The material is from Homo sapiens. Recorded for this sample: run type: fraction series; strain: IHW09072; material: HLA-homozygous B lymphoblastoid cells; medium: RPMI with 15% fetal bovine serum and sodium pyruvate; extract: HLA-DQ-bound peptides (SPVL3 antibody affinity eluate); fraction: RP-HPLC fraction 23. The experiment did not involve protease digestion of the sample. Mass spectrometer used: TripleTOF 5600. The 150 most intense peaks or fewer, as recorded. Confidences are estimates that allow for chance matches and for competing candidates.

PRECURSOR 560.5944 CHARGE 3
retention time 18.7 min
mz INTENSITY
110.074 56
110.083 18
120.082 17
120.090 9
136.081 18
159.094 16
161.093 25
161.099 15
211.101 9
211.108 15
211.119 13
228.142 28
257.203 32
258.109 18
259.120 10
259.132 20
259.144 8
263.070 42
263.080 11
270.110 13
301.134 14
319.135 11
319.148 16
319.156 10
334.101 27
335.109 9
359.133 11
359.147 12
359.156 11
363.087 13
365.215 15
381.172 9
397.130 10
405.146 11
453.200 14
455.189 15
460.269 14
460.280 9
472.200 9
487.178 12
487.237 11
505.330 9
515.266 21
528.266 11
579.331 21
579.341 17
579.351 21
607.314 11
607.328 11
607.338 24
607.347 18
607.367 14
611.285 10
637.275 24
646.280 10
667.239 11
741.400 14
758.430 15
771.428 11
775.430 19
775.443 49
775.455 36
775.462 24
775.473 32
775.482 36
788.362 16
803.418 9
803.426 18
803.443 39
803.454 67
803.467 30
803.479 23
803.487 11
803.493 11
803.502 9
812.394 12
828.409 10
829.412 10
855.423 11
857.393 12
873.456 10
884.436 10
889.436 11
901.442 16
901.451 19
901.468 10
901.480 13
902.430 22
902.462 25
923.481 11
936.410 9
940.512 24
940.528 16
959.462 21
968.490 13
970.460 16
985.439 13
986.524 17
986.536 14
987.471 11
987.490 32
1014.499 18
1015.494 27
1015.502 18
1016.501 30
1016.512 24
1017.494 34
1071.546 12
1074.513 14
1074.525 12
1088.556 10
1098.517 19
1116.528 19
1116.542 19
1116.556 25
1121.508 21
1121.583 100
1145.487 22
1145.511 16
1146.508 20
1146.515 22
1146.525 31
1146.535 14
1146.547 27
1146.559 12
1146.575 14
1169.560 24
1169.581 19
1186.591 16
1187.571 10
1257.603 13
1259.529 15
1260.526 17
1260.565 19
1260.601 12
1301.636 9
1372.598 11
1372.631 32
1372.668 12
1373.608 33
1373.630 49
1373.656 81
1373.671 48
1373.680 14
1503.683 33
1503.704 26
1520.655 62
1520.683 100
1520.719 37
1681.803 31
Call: LNEDLRSWTAADM[Oxidation]AA (confidence 90%)
Error: -0.4 ppm
Explained intensity: 11%
Observed mass: 1678.761 Da
Order not shown by the fragments: L1-D4, L5-R6, T9-A10
Annotated peaks: 161.09 -> y2, 472.20 -> b4, 741.40 -> b6, 828.41 -> b7, 1014.50 -> b8, 1186.59 -> b10, 1257.60 -> b11, 1372.63 -> b12, 359.16 -> y4-CH4SO, 405.15 -> y4-H2O, 788.36 -> y8-CH4SO, 211.11 -> b2-NH3, 1098.52 -> b9-NH3, 1169.56 -> b10-NH3, 159.09 -> imm W, 829.41 -> b7 13C, 1015.50 -> b8 13C, 1373.63 -> b12 13C